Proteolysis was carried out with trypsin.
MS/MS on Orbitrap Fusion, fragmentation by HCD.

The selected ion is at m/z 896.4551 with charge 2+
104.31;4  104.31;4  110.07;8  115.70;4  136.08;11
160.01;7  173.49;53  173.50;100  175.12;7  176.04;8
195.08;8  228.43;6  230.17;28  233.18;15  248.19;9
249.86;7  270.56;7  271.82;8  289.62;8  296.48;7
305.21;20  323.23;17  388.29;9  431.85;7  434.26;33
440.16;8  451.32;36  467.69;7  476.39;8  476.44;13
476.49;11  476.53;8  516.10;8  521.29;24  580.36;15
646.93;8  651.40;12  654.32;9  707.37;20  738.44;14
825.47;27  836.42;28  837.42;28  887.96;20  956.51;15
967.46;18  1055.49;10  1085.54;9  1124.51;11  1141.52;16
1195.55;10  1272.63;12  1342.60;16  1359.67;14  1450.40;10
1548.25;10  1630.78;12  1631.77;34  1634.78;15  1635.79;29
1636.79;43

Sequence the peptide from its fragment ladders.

Given a precursor m/z of 896.4551 and a charge of 2+, the neutral mass equals 1790.896 Da.

The y ions, taken from the C-terminus, build up from water plus a proton (19.018):
y1 451.32: +432.30 = K(+304.21)
y2 580.36: +129.04 = E
y3 651.40: +71.04 = A
y4 738.44: +87.04 = S
y5 825.47: +87.03 = S
y6 956.51: +131.04 = M
y7 1085.54: +129.03 = E
Remainder from the last y ion to MH+: 706.36 = a stretch that the mass alone does not identify

Here is the b series, read from the N-terminus and starting from a proton (1.007):
b1 434.26: +433.25 = E with the terminal +304.21
b2 521.29: +87.03 = S
b3 707.37: +186.08 = W
b4 836.42: +129.05 = E
b5 967.46: +131.04 = M
b7 1141.52: +174.06 = maybe S + S
From the last b ion to the whole peptide (MH+ - H2O): 632.37 = a stretch that the mass alone does not identify

Sequence matched: [TMTpro]-ESWEMSSAEK[TMTpro] (theoretical mass 1790.901 Da).

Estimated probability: 99%
Identified fragments: cleaved tag 305.21, b1+ 434.26, y1+ 451.32, b2+ 521.29, y2+ 580.36, y3+ 651.40, b3+ 707.37, y4+ 738.44, y5+ 825.47, b4+ 836.42, b4+ 13C 837.42, parent-NH3++ 887.96, y6+ 956.51, b5+ 967.46, y7+ 1085.54, b7+ 1141.52